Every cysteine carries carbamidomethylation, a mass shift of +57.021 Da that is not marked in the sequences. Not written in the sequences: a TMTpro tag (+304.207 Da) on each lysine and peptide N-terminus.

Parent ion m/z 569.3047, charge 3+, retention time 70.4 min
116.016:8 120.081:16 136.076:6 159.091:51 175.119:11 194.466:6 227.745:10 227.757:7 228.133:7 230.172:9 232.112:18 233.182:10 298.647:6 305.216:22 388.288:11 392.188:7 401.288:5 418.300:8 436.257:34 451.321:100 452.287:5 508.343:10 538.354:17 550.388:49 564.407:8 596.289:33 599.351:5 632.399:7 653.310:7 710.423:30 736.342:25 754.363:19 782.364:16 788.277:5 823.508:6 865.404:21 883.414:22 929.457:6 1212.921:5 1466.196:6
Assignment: MCWTLCVK
Match probability: 90%
Alternatives: none close
PTMs: only the fixed ones; Elemental formula: C63[13C]14H126N14[15N]4O18S3; Cleavages seen: 7 of 7; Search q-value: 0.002; Species: Homo sapiens; Measured neutral mass: 1704.892 Da; Order not shown by the fragments: none
Marked peaks:
116.016 8 ?
120.081 16 ?
136.076 6 ?
159.091 51 immonium W
175.119 11 ?
194.466 6 ?
227.745 10 ?
227.757 7 ?
228.133 7 ?
230.172 9 ?
232.112 18 ?
233.182 10 ?
298.647 6 ?
305.216 22 intact tag
388.288 11 ?
392.188 7 ?
401.288 5 ?
418.300 8 ?
436.257 34 b1
451.321 100 y1
452.287 5 ?
508.343 10 ?
538.354 17 ?
550.388 49 y2
564.407 8 ?
596.289 33 b2
599.351 5 ?
632.399 7 ?
653.310 7 ?
710.423 30 y3
736.342 25 ?
754.363 19 a3
782.364 16 b3
788.277 5 ?
823.508 6 y4
865.404 21 b4-H2O
883.414 22 b4
929.457 6 ?
1212.921 5 ?
1466.196 6 ?

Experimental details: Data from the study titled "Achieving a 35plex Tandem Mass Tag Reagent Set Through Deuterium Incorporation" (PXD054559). The sample material stems from Homo sapiens. Sample details: material: cells. The protease used was trypsin. The spectra were recorded with HCD fragmentation.